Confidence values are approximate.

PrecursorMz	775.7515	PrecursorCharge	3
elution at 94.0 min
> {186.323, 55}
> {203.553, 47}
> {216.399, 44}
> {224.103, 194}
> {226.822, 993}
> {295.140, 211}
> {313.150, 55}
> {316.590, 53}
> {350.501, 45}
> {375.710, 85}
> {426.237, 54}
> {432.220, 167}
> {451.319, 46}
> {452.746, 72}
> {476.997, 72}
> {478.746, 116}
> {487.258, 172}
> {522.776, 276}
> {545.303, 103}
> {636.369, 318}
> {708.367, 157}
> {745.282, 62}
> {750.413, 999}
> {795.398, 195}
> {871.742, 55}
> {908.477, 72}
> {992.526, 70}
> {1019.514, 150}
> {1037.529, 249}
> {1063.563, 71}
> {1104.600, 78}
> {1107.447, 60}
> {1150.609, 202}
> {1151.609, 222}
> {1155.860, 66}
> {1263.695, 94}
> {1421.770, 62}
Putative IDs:
#1 (tmtpro)-SMLNPGSALLT(fo)LSYLGAER: 90%
Mods: a TMTpro tag on the N-terminus and formylation on T11
Monoisotopic mass: 2324.2371 Da
Precursor mass error: -1.9 ppm
Explained intensity: 51%
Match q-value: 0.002
Observed mass: 2324.233 Da
Residues whose order the peaks leave open: S1-L3, P5-G6, S7-A8, G16-R19
Annotated peaks: 313.150 (int(PGSA)); 426.237 (int(PGSAL)); 432.220 (y4); 545.303 (y5); 636.369 (b3); 708.367 (y6); 750.413 (b4); 795.398 (y7); 908.477 (y8); 1019.514 (y9-H2O); 1037.529 (y9); 1150.609 (y10); 1151.609 (y10 iso1); 1263.695 (y11); 1421.770 (y13)

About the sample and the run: Proteins were digested with trypsin. Instrument = Orbitrap Fusion Lumos.